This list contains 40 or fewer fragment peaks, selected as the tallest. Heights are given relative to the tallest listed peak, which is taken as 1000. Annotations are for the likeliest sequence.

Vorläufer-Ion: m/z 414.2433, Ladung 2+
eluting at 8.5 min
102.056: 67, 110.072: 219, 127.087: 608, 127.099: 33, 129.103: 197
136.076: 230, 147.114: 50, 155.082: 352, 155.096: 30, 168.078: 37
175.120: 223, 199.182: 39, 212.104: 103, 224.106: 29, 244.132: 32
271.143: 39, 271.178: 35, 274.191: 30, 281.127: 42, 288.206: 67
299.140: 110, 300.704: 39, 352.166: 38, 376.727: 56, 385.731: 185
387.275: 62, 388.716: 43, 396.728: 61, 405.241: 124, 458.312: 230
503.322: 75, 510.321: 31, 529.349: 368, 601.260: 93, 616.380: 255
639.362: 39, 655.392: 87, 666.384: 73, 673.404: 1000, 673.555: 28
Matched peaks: 175.120 y1 +R | 288.206 y2 +I | 387.275 y3 +V | 458.312 y4 +A | 529.349 y5 +A | 616.380 y6 +S | 673.404 y7 +G | 385.731 y8++ +P | 155.082 b2 +GP | 212.104 b3 +G | 299.140 b4 +S | 271.178 y2-NH3 | 655.392 y7-H2O | 376.727 y8-H2O++ | 281.127 b4-H2O | 352.166 b5-H2O | 127.087 a2 | 271.143 a4 | 405.241 precursor-H2O++
Best match: GPGSAAVIR
Confidence: 0.99
PTMs: none
Precursor mass error: +7.2 ppm
Backbone bonds with an ion: 8 of 8
Protein: Cobalt-precorrin-3B C(17)-methyltransferase (DEACI_2577, A0A8S0XC25)
Protein positions: 183-191
Protein's organism: Acididesulfobacillus acetoxydans
Measured neutral mass: 826.472 Da

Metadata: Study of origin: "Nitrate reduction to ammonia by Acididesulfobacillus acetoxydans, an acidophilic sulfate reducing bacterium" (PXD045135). The sample is from Acididesulfobacillus acetoxydans. Acididesulfobacillus acetoxydans, an acidophilic sulfate reducer, was grown with nitrate or sulfate as electron acceptor to find enzymes of dissimilatory nitrate reduction to ammonium. Comparative proteomics of four biological replicates per condition was performed. Experimental condition: strain: DSM 29876; material: cells; medium: anoxic basal medium with glycerol and yeast extract; time: mid-exponential phase; treatment: nitrate as electron acceptor (20 mM nitrate). The proteins underwent trypsin digestion. MS/MS on Orbitrap Exploris 480, fragmentation by HCD.